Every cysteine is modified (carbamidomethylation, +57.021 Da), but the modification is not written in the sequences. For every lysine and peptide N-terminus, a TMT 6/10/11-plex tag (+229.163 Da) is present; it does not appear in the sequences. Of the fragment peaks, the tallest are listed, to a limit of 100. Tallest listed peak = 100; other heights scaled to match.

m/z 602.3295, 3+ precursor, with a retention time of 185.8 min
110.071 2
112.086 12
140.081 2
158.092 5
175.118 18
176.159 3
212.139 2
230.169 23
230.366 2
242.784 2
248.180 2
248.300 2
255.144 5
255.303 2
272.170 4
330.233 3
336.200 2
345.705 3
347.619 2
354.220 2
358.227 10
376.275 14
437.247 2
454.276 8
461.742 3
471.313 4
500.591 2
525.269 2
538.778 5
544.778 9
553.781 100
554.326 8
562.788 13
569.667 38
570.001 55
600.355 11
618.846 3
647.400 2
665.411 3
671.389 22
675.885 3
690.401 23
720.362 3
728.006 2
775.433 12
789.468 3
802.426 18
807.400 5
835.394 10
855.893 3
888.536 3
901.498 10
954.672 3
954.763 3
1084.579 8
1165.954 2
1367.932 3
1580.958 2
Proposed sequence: QLEAMVVPRPIS(ph)R
Match probability: 0.99
Modified residues: phosphorylation on S12
Elemental formula: C73[13C]4H135N21[15N]O23PS
Error: +1.8 ppm
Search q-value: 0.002
Protein match: Uncharacterized protein (CHLRE_04g217914v5, A0A2K3DTF4)
Taxon: Chlamydomonas reinhardtii
Observed mass: 1803.967 Da
Order not fixed by the main ion series: V7-P10, I11-S12
Interpreted peaks: 112.086 Imm-R-NH3 | 158.092 y1-NH3 | 175.118 y1 | 230.169 intact tag | 330.233 a1 | 354.220 y6-H3PO4(2+) | 358.227 b1 | 454.276 y4-H3PO4 | 471.313 b2 | 554.326 y10-H3PO4(2+) | 569.667 parent-H3PO4(3+) | 570.001 parent-H3PO4(3+) iso1 | 600.355 b3 | 618.846 b9-NH3(2+) | 671.389 b4 | 675.885 b10(2+) | 802.426 b5 | 901.498 b6

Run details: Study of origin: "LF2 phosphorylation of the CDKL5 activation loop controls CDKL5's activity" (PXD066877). The sample was prepared from Chlamydomonas reinhardtii. The sample: method: TMT 6-plex, Q Exactive Plus. Digestion enzyme: trypsin. Fragmented using HCD.